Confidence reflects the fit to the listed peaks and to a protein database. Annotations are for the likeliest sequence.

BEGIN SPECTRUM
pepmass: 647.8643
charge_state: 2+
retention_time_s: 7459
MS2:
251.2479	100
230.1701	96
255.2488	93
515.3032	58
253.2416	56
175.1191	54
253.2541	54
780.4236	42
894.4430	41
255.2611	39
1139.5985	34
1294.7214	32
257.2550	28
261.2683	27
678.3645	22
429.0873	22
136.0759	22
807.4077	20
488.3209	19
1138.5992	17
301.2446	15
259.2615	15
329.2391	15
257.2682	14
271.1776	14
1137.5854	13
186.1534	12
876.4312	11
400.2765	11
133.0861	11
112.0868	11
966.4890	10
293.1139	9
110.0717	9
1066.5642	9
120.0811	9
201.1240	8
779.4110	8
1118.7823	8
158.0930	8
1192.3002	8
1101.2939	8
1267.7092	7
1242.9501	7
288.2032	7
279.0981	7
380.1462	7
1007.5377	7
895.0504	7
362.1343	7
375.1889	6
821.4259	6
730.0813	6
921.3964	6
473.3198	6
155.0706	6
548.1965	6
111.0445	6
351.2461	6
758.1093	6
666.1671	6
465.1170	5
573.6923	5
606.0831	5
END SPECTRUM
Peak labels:
m/z 175.1191: y1
m/z 288.2032: y2
m/z 488.3209: y4
m/z 780.4236: y6
m/z 966.4890: y8
m/z 329.2391: b1
m/z 400.2765: b2
m/z 515.3032: b3
m/z 678.3645: b4
m/z 807.4077: b5
m/z 894.4430: b6
m/z 158.0930: y1-NH3
m/z 271.1776: y2-NH3
m/z 876.4312: b6-H2O
m/z 301.2446: a1
m/z 779.4110: a5
m/z 1294.7214: parent
m/z 362.1343: int YES-H2O
m/z 380.1462: int YES
m/z 112.0868: immonium R-NH3
m/z 136.0759: immonium Y
m/z 230.1701: whole tag
Proposed peptide: (tmt)-VADYESLLR
Conf.: high, 99%
Also possible: none close
Formula: C55[13C]4H96N13[15N]O18; Precursor mass error: +0.7 ppm; From protein: Collagen, type VI, alpha 1 (A0A3Q2E7W9); Protein positions: 922-930; Organism: Cyprinodon variegatus; Neutral mass: 1293.714 Da; Stretches of unproven order: none

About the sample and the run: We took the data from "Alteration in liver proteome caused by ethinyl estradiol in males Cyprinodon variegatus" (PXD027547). Organism(s): Cyprinodon variegatus. Experimental condition: run type: fraction series; material: liver; sex: male; TMT mix: 5 ethinyl estradiol 100 ng/L pools and 5 solvent control (DMSO) pools; time: 7 days exposure. Enzymatic digestion was performed using trypsin. Data were collected on LTQ Orbitrap Elite.